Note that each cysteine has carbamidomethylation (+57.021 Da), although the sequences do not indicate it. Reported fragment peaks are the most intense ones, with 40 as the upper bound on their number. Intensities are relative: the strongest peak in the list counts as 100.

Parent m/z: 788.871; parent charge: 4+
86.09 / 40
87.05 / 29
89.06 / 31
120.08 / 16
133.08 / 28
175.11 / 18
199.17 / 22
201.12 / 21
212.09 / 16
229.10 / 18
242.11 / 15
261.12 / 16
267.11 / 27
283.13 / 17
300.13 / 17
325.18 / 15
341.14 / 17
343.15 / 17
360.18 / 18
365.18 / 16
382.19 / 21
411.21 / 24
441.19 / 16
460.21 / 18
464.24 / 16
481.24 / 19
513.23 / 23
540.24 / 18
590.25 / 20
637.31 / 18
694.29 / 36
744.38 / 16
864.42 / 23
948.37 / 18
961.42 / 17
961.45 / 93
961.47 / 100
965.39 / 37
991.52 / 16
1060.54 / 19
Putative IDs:
1. NPENYFAEVEQAAFTPANVVPGIGYSPDR - low
Measured neutral mass: 3151.455 Da
Fragment matches: y4-NH3^2+ at 229.10; PGIG internal at 325.18; b3 at 341.14; y9^2+ at 481.24; y8 at 864.42; b8-NH3 at 948.37; y9 at 961.47; b8 at 965.39; y10 at 1060.54

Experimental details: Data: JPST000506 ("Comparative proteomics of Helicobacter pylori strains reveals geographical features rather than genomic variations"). The study profiles the whole proteomes of 7 Helicobacter pylori strains by LC-MS/MS. It searches the data against a non-redundant tryptic peptide database built from 52 sequenced H. pylori genomes, so that strains without a sequenced genome can also be analysed. Strains are clustered by proteome profile and compared with genome-based clustering, and phosphorylation sites are identified. Sample details: organism: Helicobacter pylori. Protease for the digest: trypsin.